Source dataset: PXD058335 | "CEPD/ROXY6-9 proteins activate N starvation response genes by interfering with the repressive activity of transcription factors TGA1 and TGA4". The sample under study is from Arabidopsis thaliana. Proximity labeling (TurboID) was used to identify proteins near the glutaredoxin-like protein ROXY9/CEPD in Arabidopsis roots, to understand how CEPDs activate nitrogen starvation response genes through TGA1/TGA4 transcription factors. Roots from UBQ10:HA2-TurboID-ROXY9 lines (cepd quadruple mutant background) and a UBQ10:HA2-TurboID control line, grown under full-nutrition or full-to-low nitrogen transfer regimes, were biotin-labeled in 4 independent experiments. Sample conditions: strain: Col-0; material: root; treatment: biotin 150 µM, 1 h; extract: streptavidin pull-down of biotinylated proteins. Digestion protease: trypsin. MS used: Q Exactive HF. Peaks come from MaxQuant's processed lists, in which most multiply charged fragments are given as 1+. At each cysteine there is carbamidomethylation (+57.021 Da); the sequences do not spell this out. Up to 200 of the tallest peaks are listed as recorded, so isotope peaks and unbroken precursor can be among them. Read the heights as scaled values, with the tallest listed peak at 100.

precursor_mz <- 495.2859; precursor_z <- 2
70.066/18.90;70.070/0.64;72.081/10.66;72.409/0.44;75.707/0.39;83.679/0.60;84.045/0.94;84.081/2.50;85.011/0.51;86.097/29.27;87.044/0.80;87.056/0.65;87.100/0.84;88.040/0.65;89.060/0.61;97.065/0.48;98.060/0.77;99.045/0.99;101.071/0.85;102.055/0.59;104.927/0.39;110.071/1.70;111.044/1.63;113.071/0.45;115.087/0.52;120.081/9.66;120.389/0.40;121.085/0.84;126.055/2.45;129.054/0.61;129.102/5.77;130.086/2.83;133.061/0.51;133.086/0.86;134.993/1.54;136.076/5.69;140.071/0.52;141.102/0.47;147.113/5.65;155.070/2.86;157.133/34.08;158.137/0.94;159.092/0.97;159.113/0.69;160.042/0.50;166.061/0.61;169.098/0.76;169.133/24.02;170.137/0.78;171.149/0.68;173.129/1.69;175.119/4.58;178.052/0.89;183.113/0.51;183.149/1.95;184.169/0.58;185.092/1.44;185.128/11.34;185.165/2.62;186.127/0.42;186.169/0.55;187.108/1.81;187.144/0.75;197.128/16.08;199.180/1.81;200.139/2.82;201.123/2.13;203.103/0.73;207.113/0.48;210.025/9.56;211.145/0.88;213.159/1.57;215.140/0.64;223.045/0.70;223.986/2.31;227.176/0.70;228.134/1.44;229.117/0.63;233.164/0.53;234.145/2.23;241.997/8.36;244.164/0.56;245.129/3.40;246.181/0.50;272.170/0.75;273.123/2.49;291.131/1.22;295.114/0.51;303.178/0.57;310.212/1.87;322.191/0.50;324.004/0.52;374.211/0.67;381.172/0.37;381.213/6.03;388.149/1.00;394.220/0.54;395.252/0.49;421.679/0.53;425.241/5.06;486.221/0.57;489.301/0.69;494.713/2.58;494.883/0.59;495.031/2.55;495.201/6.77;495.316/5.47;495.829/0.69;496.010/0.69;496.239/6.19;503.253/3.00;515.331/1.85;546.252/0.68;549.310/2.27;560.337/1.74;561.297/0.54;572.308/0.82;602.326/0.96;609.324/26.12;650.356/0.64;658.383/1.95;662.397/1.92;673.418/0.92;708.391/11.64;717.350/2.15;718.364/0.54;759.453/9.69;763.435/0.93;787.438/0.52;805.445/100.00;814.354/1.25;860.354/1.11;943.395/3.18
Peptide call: AIPVIDFSK - confident
Elemental formula: C47H76N10O13; Mass error: -2.1 ppm; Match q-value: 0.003; Observed mass: 988.557 Da
Assigned peaks: 147.113 (y1), 234.145 (y2), 381.213 (y3), 609.324 (y5), 708.391 (y6), 805.445 (y7), 185.128 (b2), 129.102 (y1-H2O), 130.086 (y1-NH3), 787.438 (y7-H2O), 394.220 (y7-H2O^2), 157.133 (a2), 169.133 (internal PV-CO), 183.149 (internal IP-CO), 185.165 (internal VI-CO), 197.128 (internal PV), 201.123 (internal ID-CO), 211.145 (internal IP), 213.159 (internal VI), 229.117 (internal ID), 310.212 (internal IPV), 425.241 (internal PVID), 572.308 (internal PVIDF), 70.066 (Imm-P), 72.081 (Imm-V), 84.081 (Imm-K-NH3), 86.097 (Imm-L/I), 88.040 (Imm-D), 120.081 (Imm-F), 87.100 (Imm-L/I iso1), 121.085 (Imm-F iso1), 158.137 (a2 iso1), 170.137 (internal PV-CO iso1), 186.169 (internal VI-CO iso1)